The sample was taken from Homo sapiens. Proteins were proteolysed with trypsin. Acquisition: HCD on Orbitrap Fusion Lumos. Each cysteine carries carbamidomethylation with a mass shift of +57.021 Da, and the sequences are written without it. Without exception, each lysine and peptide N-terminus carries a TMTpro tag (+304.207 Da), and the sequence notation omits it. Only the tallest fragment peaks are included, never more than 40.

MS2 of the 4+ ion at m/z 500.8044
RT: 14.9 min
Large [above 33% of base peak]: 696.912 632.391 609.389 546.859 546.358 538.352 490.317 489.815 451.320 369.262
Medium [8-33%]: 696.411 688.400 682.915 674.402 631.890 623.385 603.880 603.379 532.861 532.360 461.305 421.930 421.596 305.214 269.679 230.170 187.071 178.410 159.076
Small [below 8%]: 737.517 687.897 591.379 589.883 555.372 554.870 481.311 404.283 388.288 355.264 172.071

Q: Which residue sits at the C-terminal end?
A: Lysine, K.

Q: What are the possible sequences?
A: KPSGLNGEASK, probability 99%

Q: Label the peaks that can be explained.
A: y2 = 538.352, b4 2+ M+1 = 490.317, b4 2+ = 489.815, y1 = 451.320, b1 2+ = 369.262, y3 = 609.389, b5 2+ M+1 = 546.859, b5 2+ = 546.358, b7 2+ = 631.890, b6 2+ = 603.379, cleaved tag = 305.214, b3 2+ = 461.305, y2 2+ = 269.679, b8 2+ = 696.411, int(GE) = 187.071, int(AS) = 159.076, b8-NH3 2+ = 687.897, y3-H2O = 591.379, int(NG) = 172.071, b1 = 737.517

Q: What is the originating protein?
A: CD44 antigen (CD44, P16070), residues 695 to 705.

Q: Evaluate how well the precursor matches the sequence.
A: The calculated m/z equals 500.8044; accordingly, the error equals +0.1 ppm.

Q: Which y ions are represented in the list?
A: y1, y2 and y3.

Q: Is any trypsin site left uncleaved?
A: There are none.